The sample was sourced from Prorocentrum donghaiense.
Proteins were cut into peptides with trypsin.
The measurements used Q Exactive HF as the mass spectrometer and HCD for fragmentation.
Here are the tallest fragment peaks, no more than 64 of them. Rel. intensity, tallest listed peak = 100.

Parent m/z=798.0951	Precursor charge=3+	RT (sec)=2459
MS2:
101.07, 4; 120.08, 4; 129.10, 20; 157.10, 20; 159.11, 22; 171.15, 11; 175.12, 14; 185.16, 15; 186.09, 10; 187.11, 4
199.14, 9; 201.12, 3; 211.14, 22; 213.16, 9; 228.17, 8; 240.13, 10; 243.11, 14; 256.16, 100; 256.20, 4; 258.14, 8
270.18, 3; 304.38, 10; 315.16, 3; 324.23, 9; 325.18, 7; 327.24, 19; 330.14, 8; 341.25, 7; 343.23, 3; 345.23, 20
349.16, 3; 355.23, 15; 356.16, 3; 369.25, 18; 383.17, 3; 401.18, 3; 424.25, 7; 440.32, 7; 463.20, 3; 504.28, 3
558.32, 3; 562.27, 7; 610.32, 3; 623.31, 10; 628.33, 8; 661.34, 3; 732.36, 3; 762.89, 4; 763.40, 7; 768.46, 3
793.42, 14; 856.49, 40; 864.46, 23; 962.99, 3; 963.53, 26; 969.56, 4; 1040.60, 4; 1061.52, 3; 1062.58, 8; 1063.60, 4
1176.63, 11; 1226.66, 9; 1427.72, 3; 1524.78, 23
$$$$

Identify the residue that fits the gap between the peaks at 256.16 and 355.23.
Measured gap 99.07 versus residue mass 99.07: a match to valine (V).

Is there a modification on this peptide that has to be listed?
No modifications to list.

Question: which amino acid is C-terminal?
Arginine, R.

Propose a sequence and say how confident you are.
* VGVVLSGGQAPGGHNVVAGIYDAVR (confidence 99%)

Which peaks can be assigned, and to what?
256.16 (b3) | 963.53 (y9) | 1524.78 (y15) | 864.46 (y8) | 345.23 (y3) | 129.10 (a2) | 157.10 (b2) | 327.24 (a4) | 369.25 (internal GVVL) | 355.23 (b4) | 185.16 (internal VL-CO) | 175.12 (y1) | 793.42 (y7) | 243.11 (internal GGQ) | 1176.63 (y11) | 171.15 (internal VV-CO) | 186.09 (internal GQ) | 623.31 (y5) | 240.13 (internal LSG-H2O) | 199.14 (internal VV) | 213.16 (internal VL) | 1062.58 (y10) | 228.17 (a3) | 258.14 (internal LSG) | 330.14 (internal SGGQ) | 562.27 (internal PGGHNV) | 763.40 (y15^2+ M+1) | 101.07 (Q immonium) | 762.89 (y15^2+) | 201.12 (internal LS) | 349.16 (internal PGGH) | 270.18 (internal VVA) | 1427.72 (y14) | 463.20 (internal PGGHN) | 315.16 (internal LSGG) | 962.99 (y20^2+)

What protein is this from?
Diphosphate--fructose-6-phosphate 1-phosphotransferase (PCOR1329_LOCUS67970, A0ABN9WJH3, Prorocentrum cordatum), residues 85 to 109.

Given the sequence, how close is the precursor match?
The theoretical value, m/z 798.0959, yields a relative error of -1.0 ppm.